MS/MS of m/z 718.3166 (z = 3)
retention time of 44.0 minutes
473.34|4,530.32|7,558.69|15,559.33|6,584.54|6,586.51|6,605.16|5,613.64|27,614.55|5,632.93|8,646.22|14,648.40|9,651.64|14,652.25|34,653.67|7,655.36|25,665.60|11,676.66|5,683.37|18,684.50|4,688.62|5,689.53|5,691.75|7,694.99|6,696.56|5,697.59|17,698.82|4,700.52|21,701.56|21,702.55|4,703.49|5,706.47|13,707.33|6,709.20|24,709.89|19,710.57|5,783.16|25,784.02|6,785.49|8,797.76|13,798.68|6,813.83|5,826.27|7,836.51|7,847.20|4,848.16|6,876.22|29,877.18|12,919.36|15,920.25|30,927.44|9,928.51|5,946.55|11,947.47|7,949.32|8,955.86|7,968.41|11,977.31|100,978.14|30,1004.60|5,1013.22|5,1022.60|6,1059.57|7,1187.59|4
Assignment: AEDSGEYH[Carbamidomethyl]C[Carbamidomethyl]VYHFVSAPK 0.55; else AEDSGE[Carbamidomethyl]YHC[Carbamidomethyl]VYHFVSAPK 0.05
Observed mass: 2151.928 Da
What each peak is, assuming the first: 613.64 = y15³⁺ or b15³⁺; 648.40 = y6; 783.16 = y12²⁺; 785.49 = y7; 876.22 = y14²⁺ or b14²⁺; 919.36 = y15²⁺; 920.25 = b15²⁺; 946.55 = b8 or b16-H2O²⁺; 977.31 = y16²⁺

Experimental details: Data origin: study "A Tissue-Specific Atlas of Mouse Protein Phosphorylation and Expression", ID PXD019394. The sample was obtained from Mus musculus. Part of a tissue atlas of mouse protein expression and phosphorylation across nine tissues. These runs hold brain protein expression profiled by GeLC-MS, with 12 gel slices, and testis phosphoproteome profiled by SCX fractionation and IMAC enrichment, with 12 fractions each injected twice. Tissue protein extracts separated by SDS-PAGE (65 µg), gel slices digested in-gel with trypsin; phosphopeptides enriched by SCX fractionation and IMAC; LC-MS/MS on LTQ-Velos-Orbitrap. Experimental condition: run type: fraction series; material: brain; extract: whole proteome, in-gel tryptic digest; fraction: 7. Digestion of the proteins employed trypsin. These are CID spectra. MS2 resolution: low (0.5 m/z tolerance).